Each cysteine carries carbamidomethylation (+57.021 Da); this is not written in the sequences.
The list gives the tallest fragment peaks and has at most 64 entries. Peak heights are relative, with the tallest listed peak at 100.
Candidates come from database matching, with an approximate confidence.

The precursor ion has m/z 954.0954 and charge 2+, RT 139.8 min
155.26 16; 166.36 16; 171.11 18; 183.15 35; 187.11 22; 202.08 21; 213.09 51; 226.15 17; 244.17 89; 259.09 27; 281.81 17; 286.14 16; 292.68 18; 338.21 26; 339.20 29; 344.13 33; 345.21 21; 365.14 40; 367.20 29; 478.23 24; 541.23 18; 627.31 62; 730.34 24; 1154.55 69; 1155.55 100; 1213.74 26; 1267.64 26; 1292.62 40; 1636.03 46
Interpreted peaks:
226.15  y2-H2O
244.17  y2
338.21  b3
345.21  y3
Sequence: (-17.03)-QILLPFRKPLIIFTPK
Match confidence: 60%
Neutral mass: 1906.176 Da

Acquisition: The sample was prepared from Homo sapiens. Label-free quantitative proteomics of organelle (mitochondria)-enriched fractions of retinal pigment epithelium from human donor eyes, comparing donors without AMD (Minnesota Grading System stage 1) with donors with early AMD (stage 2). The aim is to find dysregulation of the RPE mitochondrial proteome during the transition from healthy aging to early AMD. The sample: material: retinal pigment epithelium, organelle-enriched fraction; clinical group: no AMD (Minnesota Grading System stage 1). Protease used: trypsin. Acquisition instrument: Orbitrap Fusion Lumos.